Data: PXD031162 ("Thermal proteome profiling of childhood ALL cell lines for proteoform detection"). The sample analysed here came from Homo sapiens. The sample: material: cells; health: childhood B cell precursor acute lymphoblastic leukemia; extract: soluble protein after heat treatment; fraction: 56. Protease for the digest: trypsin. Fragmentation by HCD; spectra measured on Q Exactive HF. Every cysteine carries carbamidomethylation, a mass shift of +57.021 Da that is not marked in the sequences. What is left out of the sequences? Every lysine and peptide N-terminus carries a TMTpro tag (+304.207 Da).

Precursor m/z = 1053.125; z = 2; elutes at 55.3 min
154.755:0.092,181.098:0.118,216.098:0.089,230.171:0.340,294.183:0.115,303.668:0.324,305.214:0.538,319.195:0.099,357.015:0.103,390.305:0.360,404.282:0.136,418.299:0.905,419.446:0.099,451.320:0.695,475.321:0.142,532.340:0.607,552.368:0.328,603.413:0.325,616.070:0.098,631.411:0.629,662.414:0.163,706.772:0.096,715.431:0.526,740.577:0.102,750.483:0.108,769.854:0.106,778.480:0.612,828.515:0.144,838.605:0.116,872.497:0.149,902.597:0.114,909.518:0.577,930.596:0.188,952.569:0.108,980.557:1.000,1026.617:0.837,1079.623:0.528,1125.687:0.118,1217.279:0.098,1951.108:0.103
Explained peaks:
451.32  y1 +K
552.37  y2 +T
715.43  y3 +Y
828.52  y4 +I
1026.62  y6 +PT
1125.69  y7 +V
418.30  b1 +I
532.34  b2 +N
631.41  b3 +V
778.48  b4 +F
909.52  b5 +M
980.56  b6 +A
1079.62  b7 +V
390.31  a1
603.41  a3
750.48  a4
305.21  cleaved tag
Putative peptide: INVFMAVPTIYTK (confidence 99%)
Modified residues: only the fixed ones | Molecular formula: C87[13C]14H163N17[15N]4O24S | Explained intensity: 74%